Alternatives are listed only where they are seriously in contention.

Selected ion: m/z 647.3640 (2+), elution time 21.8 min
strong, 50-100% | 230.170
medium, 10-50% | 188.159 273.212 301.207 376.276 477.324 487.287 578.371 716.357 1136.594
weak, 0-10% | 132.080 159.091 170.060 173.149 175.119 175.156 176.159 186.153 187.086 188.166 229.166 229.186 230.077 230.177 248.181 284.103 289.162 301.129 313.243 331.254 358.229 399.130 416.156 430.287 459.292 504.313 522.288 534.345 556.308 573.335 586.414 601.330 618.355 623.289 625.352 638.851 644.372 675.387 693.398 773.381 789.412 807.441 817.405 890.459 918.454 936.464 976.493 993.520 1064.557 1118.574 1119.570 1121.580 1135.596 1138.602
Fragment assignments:
y1	376.276
y2	477.324
y3	578.371
y4	693.398
y5	807.441
y6	993.520
b1	301.207
b2	487.287
b3	601.330
b4	716.357
b5	817.405
b6	918.454
y4-H2O	675.387
y6-NH3	976.493
a1	273.212
a2	459.292
a3	573.335
a5	789.412
a6	890.459
prec-NH3++	638.851
int(ND)	230.077
int(WN)	301.129
int(WND)	416.156
imm(W)	159.091
cleaved tag	230.170
Plausible peptides:
* [+229.1629]-AWNDTTK[+229.1629] | confident
Formula: C52[13C]8H94N12[15N]2O17
Monoisotopic mass: 1292.7130 Da
Mass error: +0.3 ppm
Measured neutral mass: 1292.713 Da
Residues whose order the peaks leave open: none

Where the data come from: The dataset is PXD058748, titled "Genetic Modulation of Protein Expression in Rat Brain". Sample from Rattus norvegicus. Sample conditions: material: whole brain. Digestion: trypsin. The instrument in this experiment was Orbitrap Fusion; ions were fragmented by HCD.